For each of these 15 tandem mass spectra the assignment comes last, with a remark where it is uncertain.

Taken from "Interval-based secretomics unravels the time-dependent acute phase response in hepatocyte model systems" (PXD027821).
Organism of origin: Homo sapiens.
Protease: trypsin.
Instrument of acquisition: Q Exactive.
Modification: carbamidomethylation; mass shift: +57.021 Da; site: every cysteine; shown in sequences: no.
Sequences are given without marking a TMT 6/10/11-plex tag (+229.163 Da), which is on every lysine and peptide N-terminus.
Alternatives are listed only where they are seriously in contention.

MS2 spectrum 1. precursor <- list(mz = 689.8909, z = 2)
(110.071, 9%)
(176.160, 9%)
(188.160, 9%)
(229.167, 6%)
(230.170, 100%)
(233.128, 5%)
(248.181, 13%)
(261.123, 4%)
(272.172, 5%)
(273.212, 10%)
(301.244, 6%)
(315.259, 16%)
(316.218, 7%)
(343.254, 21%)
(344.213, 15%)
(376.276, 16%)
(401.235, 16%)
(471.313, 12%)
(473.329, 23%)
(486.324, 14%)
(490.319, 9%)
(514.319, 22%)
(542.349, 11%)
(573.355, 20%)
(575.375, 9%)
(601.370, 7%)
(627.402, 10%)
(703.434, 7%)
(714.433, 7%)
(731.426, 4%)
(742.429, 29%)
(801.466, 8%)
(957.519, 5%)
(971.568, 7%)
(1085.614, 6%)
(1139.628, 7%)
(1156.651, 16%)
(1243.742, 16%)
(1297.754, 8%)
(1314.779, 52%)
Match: NGLLDM(+15.99)NK
How sure: 99%
Chemical formula: C53[13C]8H105N13[15N]2O18S | Monoisotopic mass: 1377.7692 Da | Explained intensity: 49% | Cleavages seen: 7 of 7 | Taxon: Homo sapiens
Peak assignments: 230.170 [whole tag]; 742.429 [b5]; 514.319 [b3]; 573.355 [y3-CH4SO]; 401.235 [b2]; 376.276 [y1]; 344.213 [b1]; 486.324 [a3]; 627.402 [b4]; 490.319 [y2]; 801.466 [y5-CH4SO]; 714.433 [a5]; 971.568 [y7-CH4SO]; 316.218 [a1]

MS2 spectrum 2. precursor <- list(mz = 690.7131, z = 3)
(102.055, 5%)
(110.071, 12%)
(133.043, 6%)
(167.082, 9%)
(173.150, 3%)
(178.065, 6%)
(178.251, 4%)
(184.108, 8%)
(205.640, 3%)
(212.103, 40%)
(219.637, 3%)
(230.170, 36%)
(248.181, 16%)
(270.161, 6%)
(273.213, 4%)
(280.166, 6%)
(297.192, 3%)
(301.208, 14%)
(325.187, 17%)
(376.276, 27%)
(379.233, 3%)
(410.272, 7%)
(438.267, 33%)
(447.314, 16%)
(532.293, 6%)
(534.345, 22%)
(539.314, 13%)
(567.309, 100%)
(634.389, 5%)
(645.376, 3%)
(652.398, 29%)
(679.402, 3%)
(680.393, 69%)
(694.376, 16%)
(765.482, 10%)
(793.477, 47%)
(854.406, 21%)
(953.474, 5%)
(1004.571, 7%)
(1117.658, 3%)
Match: AHEILPNLVCCSAK
How sure: 99%
Chemical formula: C84[13C]8H154N22[15N]2O25S2 | Monoisotopic mass: 2069.1167 Da | Explained intensity: 88% | Cleavages seen: 12 of 13 | Taxon: Homo sapiens
Peak assignments: 567.309 [b3]; 680.393 [b4]; 793.477 [b5]; 212.103 [int(PN)]; 230.170 [whole tag]; 438.267 [b2]; 652.398 [a4]; 376.276 [y1]; 534.345 [y3]; 854.406 [y5]; 325.187 [int(LPN)]; 447.314 [y2]; 694.376 [y4]; 301.208 [b1]; 539.314 [a3]; 110.071 [imm(H)]; 765.482 [a5]; 184.108 [int(PN-CO)]; 1004.571 [b7]; 410.272 [a2]; 133.043 [imm(C(cam))]; 953.474 [y6]; 102.055 [imm(E)]; 273.213 [a1]; 219.637 [b2^2+]; 1117.658 [b8]

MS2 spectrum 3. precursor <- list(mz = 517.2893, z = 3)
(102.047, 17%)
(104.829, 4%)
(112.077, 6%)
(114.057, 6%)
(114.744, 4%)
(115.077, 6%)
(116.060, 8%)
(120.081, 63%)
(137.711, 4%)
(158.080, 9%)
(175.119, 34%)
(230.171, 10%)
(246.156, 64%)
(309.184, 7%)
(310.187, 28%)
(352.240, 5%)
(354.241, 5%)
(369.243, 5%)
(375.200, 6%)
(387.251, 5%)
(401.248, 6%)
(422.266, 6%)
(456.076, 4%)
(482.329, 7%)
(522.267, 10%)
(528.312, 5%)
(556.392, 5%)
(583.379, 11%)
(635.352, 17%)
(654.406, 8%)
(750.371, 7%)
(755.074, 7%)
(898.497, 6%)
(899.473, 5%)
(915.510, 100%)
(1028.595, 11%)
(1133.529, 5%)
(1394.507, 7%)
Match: RLTAEDLFEAR
How sure: 99%
Chemical formula: C65[13C]4H113N18[15N]O21 | Monoisotopic mass: 1548.8463 Da | Explained intensity: 65% | Cleavages seen: 6 of 10 | Taxon: Homo sapiens
Peak assignments: 915.510 [b6]; 246.156 [y2]; 120.081 [imm(F)]; 175.119 [y1]; 635.352 [y5]; 1028.595 [b7]; 583.379 [b3-NH3]; 522.267 [y4]; 230.171 [whole tag]; 750.371 [y6]; 482.329 [b2-NH3]; 375.200 [y3]

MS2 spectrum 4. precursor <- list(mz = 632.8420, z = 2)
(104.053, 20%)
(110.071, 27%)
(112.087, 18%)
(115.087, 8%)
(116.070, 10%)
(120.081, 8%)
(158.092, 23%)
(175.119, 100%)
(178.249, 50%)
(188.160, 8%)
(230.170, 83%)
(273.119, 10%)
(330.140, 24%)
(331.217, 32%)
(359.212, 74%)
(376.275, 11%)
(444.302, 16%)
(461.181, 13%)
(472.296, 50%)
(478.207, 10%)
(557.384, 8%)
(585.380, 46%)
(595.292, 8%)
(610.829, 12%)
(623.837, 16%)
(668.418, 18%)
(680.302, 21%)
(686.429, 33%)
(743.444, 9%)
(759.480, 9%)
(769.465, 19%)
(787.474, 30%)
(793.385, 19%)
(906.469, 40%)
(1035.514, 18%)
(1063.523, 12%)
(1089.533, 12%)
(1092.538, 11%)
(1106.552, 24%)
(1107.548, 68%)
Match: ELLTTMGDR
How sure: 99%
Chemical formula: C50[13C]4H94N13[15N]O18S | Monoisotopic mass: 1263.6696 Da | Explained intensity: 71% | Cleavages seen: 6 of 8
Peak assignments: 175.119 [y1]; 230.170 [whole tag]; 359.212 [b1]; 472.296 [b2]; 585.380 [b3]; 906.469 [y8]; 686.429 [b4]; 331.217 [a1]; 787.474 [b5]; 330.140 [y3-NH3]; 158.092 [y1-NH3]; 680.302 [y6]; 104.053 [imm(M)]; 769.465 [b5-H2O]; 793.385 [y7]; 112.087 [imm(R-NH3)]; 668.418 [b4-H2O]; 623.837 [precursor-H2O^2+]; 444.302 [a2]; 461.181 [y4-NH3]; 478.207 [y4]; 273.119 [y2-NH3]; 759.480 [a5]; 557.384 [a3]

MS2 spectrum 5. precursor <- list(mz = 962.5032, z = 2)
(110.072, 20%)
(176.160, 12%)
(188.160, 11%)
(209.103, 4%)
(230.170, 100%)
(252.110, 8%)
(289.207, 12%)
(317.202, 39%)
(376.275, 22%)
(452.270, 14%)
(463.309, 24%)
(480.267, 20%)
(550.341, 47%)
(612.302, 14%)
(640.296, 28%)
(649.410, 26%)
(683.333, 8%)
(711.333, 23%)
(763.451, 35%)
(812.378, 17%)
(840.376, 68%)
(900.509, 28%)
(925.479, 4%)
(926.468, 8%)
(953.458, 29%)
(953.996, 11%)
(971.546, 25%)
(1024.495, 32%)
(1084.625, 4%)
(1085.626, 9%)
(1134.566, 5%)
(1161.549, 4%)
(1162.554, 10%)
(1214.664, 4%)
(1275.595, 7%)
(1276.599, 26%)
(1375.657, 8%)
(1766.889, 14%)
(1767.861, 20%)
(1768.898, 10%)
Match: SYCAEIAHNVSSK
How sure: 99%
Chemical formula: C77[13C]8H136N20[15N]2O26S | Monoisotopic mass: 1922.9926 Da | Explained intensity: 82% | Cleavages seen: 12 of 12 | Taxon: Homo sapiens
Peak assignments: 230.170 [whole tag]; 840.376 [b5]; 550.341 [y3]; 317.202 [b1]; 763.451 [y5]; 1024.495 [b7]; 953.458 [b6]; 900.509 [y6]; 640.296 [b3]; 649.410 [y4]; 971.546 [y7]; 463.309 [y2]; 711.333 [b4]; 376.275 [y1]; 110.072 [imm(H)]; 480.267 [b2]; 812.378 [a5]; 452.270 [a2]; 612.302 [a3]; 289.207 [a1]; 953.996 [precursor-NH3^2+]; 252.110 [int(HN)]; 1275.595 [b9]; 1084.625 [y8]; 1161.549 [b8]; 209.103 [int(AH)]

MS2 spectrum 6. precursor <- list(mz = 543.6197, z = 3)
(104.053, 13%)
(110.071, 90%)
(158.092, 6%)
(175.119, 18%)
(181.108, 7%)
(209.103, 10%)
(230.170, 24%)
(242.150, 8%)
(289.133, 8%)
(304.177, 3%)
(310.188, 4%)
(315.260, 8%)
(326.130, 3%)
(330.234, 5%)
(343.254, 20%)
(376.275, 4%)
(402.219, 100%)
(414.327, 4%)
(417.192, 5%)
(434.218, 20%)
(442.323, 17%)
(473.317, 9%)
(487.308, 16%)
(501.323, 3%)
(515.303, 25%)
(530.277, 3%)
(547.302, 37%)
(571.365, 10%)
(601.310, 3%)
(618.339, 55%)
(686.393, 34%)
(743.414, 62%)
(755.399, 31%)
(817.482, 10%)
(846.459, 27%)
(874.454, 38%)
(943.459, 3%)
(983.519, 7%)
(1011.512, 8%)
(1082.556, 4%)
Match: LVEDGMHALGAMR
How sure: 99%
Chemical formula: C66[13C]4H118N19[15N]O20S2 | Monoisotopic mass: 1627.8377 Da | Explained intensity: 76% | Cleavages seen: 10 of 12 | Taxon: Homo sapiens
Peak assignments: 110.071 [imm(H)]; 743.414 [b5]; 618.339 [y6]; 874.454 [b6]; 547.302 [y5]; 686.393 [b4]; 755.399 [y7]; 846.459 [a6]; 230.170 [whole tag]; 434.218 [y4]; 343.254 [b1]; 175.119 [y1]; 442.323 [b2]; 104.053 [imm(M)]; 571.365 [b3]; 209.103 [int(HA)]; 289.133 [y2-NH3]; 1011.512 [b7]; 242.150 [int(ALG)]; 315.260 [a1]; 983.519 [a7]; 181.108 [int(HA-CO)]; 158.092 [y1-NH3]; 417.192 [y4-NH3]; 414.327 [a2]; 1082.556 [b8]; 601.310 [y6-NH3]; 530.277 [y5-NH3]; 943.459 [y9]; 326.130 [int(GMH)]

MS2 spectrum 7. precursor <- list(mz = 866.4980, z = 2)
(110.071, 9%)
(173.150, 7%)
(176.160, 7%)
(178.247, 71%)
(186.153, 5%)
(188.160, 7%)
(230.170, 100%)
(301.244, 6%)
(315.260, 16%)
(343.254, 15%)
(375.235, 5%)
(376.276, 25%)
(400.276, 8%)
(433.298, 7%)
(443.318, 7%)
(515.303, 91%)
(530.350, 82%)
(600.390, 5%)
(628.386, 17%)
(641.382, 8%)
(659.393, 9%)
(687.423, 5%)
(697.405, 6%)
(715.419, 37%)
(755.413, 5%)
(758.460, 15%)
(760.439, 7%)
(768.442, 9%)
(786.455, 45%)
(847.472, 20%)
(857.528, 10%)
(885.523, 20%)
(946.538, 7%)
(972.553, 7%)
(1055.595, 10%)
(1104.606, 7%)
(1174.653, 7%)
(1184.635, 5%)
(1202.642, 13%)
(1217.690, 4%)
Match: LGDISAVSTEPGK
How sure: 99%
Chemical formula: C70[13C]8H132N16[15N]2O25 | Monoisotopic mass: 1730.9820 Da | Explained intensity: 82% | Cleavages seen: 12 of 12 | Taxon: Homo sapiens
Peak assignments: 230.170 [whole tag]; 515.303 [b3]; 530.350 [y3]; 786.455 [b6]; 715.419 [b5]; 376.276 [y1]; 885.523 [b7]; 847.472 [y6]; 628.386 [b4]; 315.260 [a1]; 758.460 [a6]; 343.254 [b1]; 1202.642 [b10]; 1055.595 [b9-H2O]; 857.528 [a7]; 768.442 [b6-H2O]; 659.393 [y4]; 400.276 [b2]; 641.382 [y4-H2O]; 1174.653 [a10]; 760.439 [y5]; 972.553 [b8]; 946.538 [y7]; 1104.606 [y9]; 433.298 [y2]; 697.405 [b5-H2O]; 1184.635 [b10-H2O]; 600.390 [a4]; 687.423 [a5]; 1217.690 [y10]

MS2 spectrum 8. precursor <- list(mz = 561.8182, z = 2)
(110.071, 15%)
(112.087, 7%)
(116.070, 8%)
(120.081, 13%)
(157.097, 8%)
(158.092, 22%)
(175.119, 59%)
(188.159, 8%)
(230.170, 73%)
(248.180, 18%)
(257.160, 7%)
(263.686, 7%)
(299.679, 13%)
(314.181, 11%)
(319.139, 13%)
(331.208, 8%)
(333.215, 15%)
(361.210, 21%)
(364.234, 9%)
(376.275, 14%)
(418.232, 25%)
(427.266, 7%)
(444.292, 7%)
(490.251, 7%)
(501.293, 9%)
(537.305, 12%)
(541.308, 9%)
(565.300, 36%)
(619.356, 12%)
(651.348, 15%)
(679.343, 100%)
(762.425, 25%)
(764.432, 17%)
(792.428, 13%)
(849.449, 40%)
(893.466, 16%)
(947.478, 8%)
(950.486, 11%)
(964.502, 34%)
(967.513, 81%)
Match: MGFNIGVR
How sure: 99%
Chemical formula: C47[13C]4H84N13[15N]O12S | Monoisotopic mass: 1121.6218 Da | Explained intensity: 67% | Cleavages seen: 7 of 7 | Taxon: Homo sapiens
Peak assignments: 679.343 [b4]; 230.170 [whole tag]; 175.119 [y1]; 849.449 [b6]; 565.300 [b3]; 762.425 [y7]; 418.232 [b2]; 158.092 [y1-NH3]; 361.210 [b1]; 764.432 [a5]; 333.215 [a1]; 651.348 [a4]; 120.081 [imm(F)]; 792.428 [b5]; 319.139 [int(GFN)]; 537.305 [a3]; 314.181 [y3-NH3]; 541.308 [y5-NH3]; 157.097 [int(GV)]; 331.208 [y3]; 444.292 [y4]; 112.087 [imm(R-NH3)]; 257.160 [y2-NH3]; 427.266 [y4-NH3]

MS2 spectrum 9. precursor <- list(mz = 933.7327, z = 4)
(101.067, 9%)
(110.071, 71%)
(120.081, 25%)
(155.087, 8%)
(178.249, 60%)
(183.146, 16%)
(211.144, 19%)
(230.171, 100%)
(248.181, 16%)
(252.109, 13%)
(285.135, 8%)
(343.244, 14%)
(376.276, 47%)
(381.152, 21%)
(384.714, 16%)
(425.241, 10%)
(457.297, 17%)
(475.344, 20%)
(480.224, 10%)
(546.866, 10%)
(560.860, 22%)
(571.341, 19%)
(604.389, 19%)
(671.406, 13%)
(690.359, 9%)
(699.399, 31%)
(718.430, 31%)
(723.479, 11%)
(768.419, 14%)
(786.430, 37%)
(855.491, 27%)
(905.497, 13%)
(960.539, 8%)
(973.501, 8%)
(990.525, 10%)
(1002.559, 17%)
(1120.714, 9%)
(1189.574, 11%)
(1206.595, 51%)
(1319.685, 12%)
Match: LNNQSFGTDLPLVDHQVEEHNIFHNEVK
How sure: 90%
Chemical formula: C160[13C]8H257N43[15N]2O51 | Monoisotopic mass: 3730.9109 Da | Explained intensity: 76% | Cleavages seen: 13 of 27 | Taxon: Homo sapiens
Peak assignments: 230.171 [whole tag]; 110.071 [imm(H)]; 1206.595 [b9]; 376.276 [y1]; 786.430 [b5]; 699.399 [b4]; 718.430 [y4]; 855.491 [y5]; 120.081 [imm(F)]; 381.152 [int(DHQ)]; 475.344 [y2]; 211.144 [int(LP)]; 604.389 [y3]; 571.341 [b3]; 457.297 [b2]; 1002.559 [y6]; 768.419 [b5-H2O]; 671.406 [a4]; 252.109 [int(HN)]; 1319.685 [b10]; 1189.574 [b9-NH3]; 425.241 [int(PLVD)]; 480.224 [int(VDHQ)]; 990.525 [b7]; 690.359 [int(PLVDHQ)]; 285.135 [int(FH)]; 973.501 [b7-NH3]

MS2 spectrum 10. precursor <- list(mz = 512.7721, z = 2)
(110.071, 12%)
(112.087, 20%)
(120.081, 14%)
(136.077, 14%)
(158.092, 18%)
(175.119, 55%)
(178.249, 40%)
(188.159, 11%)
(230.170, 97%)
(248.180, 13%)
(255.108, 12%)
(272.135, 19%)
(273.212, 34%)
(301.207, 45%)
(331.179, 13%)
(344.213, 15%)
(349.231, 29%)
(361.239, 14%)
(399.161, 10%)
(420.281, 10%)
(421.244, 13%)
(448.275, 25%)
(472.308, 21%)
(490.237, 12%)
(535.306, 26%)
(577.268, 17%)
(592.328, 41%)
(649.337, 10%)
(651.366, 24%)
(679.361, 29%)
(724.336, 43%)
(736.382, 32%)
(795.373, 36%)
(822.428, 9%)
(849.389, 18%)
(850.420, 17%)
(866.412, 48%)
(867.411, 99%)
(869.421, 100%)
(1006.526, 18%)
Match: AFSGSGNR
How sure: 99%
Chemical formula: C40[13C]4H70N13[15N]O14 | Monoisotopic mass: 1023.5300 Da | Explained intensity: 52% | Cleavages seen: 7 of 7 | Taxon: Homo sapiens
Peak assignments: 230.170 [whole tag]; 175.119 [y1]; 301.207 [b1]; 724.336 [y7]; 592.328 [b4]; 273.212 [a1]; 736.382 [b6]; 679.361 [b5]; 535.306 [b3]; 448.275 [b2]; 651.366 [a5]; 112.087 [imm(R-NH3)]; 272.135 [y2-NH3]; 158.092 [y1-NH3]; 850.420 [b7]; 577.268 [y6]; 120.081 [imm(F)]; 490.237 [y5]; 420.281 [a2]; 822.428 [a7]

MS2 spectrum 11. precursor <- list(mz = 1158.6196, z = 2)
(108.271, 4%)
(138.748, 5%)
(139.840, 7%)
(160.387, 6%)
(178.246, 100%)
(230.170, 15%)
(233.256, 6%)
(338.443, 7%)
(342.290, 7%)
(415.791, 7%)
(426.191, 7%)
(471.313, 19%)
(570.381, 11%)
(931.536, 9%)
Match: GALVVEDNDSGVPVEETK
How sure: 60%
Peak assignments: 471.313 [b3]; 230.170 [whole tag]; 570.381 [b4]; 931.536 [y6]

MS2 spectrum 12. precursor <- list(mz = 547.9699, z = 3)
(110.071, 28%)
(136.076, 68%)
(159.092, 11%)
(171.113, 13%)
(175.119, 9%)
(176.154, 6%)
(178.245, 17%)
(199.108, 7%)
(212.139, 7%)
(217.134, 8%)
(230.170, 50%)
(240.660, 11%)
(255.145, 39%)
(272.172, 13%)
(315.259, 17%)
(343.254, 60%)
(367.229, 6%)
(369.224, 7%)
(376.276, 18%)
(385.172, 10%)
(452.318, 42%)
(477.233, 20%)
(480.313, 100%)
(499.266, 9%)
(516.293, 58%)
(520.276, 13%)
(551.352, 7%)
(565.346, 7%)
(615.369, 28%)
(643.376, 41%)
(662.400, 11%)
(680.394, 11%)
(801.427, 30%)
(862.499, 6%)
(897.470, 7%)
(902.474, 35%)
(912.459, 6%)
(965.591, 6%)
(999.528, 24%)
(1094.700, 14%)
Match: LHYPTGEVPFPR
How sure: 99%
Chemical formula: C75[13C]4H117N18[15N]O19 | Monoisotopic mass: 1640.8878 Da | Explained intensity: 75% | Cleavages seen: 8 of 11 | Taxon: Homo sapiens
Peak assignments: 480.313 [b2]; 136.076 [imm(Y)]; 343.254 [b1]; 516.293 [y4]; 230.170 [whole tag]; 452.318 [a2]; 643.376 [b3]; 255.145 [y2-NH3]; 902.474 [y8]; 801.427 [y7]; 110.071 [imm(H)]; 999.528 [y9]; 315.259 [a1]; 171.113 [int(PT-CO)]; 272.172 [y2]; 240.660 [b2^2+]; 385.172 [int(PTGE)]; 499.266 [y4-NH3]; 175.119 [y1]; 199.108 [int(PT)]

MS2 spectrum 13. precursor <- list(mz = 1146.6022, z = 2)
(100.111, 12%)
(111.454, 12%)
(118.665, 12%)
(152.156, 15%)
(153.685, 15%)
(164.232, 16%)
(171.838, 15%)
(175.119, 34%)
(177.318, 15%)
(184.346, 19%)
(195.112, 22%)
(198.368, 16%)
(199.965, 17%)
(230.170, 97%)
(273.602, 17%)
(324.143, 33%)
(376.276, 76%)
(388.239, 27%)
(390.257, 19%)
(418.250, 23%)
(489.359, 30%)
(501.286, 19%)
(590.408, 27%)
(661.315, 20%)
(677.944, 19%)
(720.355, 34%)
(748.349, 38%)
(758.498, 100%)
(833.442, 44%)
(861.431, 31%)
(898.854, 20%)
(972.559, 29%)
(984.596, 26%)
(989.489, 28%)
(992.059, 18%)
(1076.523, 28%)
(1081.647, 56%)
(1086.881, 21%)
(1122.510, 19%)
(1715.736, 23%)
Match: TSM(+15.99)CSIQSAPPEPATLK
How sure: 90%
Chemical formula: C92[13C]8H168N22[15N]2O32S2 | Monoisotopic mass: 2291.1907 Da | Explained intensity: 56% | Cleavages seen: 7 of 16 | Taxon: Homo sapiens
Peak assignments: 758.498 [y5]; 230.170 [whole tag]; 376.276 [y1]; 1081.647 [y8]; 748.349 [b5-CH4SO]; 861.431 [b6-CH4SO]; 489.359 [y2]; 989.489 [b7-CH4SO]; 1076.523 [b8-CH4SO]; 590.408 [y3]; 984.596 [y7]; 418.250 [b2]; 661.315 [b4-CH4SO]; 390.257 [a2]; 1122.510 [b8-H2O]; 501.286 [b3-CH4SO]

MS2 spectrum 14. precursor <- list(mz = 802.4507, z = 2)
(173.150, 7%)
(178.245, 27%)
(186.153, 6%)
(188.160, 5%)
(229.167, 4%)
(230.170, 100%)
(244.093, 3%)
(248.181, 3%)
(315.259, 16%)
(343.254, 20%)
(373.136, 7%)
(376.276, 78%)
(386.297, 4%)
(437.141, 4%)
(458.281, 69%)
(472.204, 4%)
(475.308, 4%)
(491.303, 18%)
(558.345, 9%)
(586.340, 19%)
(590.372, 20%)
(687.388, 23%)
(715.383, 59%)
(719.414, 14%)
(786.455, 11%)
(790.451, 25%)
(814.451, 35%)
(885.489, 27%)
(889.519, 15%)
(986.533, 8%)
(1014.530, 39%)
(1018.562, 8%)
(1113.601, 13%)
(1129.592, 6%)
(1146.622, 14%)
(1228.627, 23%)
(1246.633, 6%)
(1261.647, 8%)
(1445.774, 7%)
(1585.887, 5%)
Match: LDQEVAEVDK
How sure: 99%
Chemical formula: C64[13C]8H120N14[15N]2O24 | Monoisotopic mass: 1602.8870 Da | Explained intensity: 89% | Cleavages seen: 9 of 9 | Taxon: Homo sapiens
Peak assignments: 230.170 [whole tag]; 376.276 [y1]; 458.281 [b2]; 715.383 [b4]; 1014.530 [b7]; 814.451 [b5]; 885.489 [b6]; 790.451 [y5]; 687.388 [a4]; 1228.627 [b9]; 590.372 [y3]; 343.254 [b1]; 586.340 [b3]; 491.303 [y2]; 315.259 [a1]; 889.519 [y6]; 719.414 [y4]; 1146.622 [y8]; 1113.601 [b8]; 786.455 [a5]; 558.345 [a3]; 986.533 [a7]; 1261.647 [y9]; 1018.562 [y7]; 373.136 [int(DQE)]; 1129.592 [y8-NH3]; 472.204 [int(DQEV)]; 244.093 [int(DQ)]

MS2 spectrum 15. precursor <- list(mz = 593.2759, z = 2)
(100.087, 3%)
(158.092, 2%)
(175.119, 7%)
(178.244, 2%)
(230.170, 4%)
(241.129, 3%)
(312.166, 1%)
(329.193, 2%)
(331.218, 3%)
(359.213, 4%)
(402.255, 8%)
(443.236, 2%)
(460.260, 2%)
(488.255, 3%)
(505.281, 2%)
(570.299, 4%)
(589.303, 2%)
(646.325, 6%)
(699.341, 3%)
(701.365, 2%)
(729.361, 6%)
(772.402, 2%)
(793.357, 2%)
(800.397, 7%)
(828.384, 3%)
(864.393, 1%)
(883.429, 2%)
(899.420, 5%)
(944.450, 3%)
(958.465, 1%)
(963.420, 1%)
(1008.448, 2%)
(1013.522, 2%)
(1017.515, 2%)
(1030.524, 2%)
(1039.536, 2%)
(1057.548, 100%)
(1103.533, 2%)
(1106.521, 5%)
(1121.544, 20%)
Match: EETGM(+15.99)AM(+15.99)R
How sure: 90%
Chemical formula: C43[13C]4H81N12[15N]O18S2 | Monoisotopic mass: 1184.5368 Da | Explained intensity: 23% | Cleavages seen: 7 of 7 | Taxon: Homo sapiens
Peak assignments: 175.119 [y1]; 800.397 [b6-CH4SO]; 729.361 [b5-CH4SO]; 646.325 [b4]; 230.170 [whole tag]; 359.213 [b1]; 331.218 [a1]; 488.255 [b2]; 158.092 [y1-NH3]; 589.303 [b3]; 460.260 [a2]; 793.357 [b5]; 329.193 [y3-CH4SO]; 864.393 [b6]